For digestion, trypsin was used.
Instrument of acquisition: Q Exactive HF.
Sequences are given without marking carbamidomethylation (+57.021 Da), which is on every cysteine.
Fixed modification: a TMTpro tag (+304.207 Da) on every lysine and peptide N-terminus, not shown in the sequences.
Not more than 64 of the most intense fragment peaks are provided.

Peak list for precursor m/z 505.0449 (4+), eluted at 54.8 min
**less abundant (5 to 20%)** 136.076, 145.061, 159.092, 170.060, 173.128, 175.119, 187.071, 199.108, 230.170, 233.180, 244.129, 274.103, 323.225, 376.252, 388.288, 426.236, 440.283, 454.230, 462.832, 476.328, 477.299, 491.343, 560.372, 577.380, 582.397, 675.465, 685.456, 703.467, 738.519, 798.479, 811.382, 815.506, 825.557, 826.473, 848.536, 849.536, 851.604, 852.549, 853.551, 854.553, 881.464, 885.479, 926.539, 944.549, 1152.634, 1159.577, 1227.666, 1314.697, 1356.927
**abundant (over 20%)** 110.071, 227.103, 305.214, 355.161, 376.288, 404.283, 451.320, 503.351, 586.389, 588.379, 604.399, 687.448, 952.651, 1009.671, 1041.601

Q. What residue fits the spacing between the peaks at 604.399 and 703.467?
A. The residue mass of valine (V) is 99.068, which matches the gap of 99.068.

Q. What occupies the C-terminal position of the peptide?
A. Lysine [K].

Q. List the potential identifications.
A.
#1 VVTVSGEPEQVHK, probability 0.99

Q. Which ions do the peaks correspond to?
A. 110.071 imm(H) | 145.061 internal-SG | 187.071 internal-GE | 199.108 internal-EP-CO | 227.103 internal-EP | 244.129 internal-VSG | 274.103 internal-SGE | 305.214 whole tag | 355.161 internal-PEQ | 376.288 a1 | 404.283 b1 | 451.320 y1 | 454.230 internal-PEQV | 503.351 b2 | 586.389 b3-H2O | 588.379 y2 | 604.399 b3 | 685.456 b4-H2O | 687.448 y3 | 703.467 b4 | 798.479 y4-NH3 | 815.506 y4 | 926.539 y5-H2O | 944.549 y5 | 1041.601 y6 | 1152.634 y7-H2O | 1227.666 y8 | 1314.697 y9

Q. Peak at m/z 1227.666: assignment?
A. The peak at m/z 1227.666 is the ion y8, which here means the last 8 residues (GEPEQVHK), charge 1+.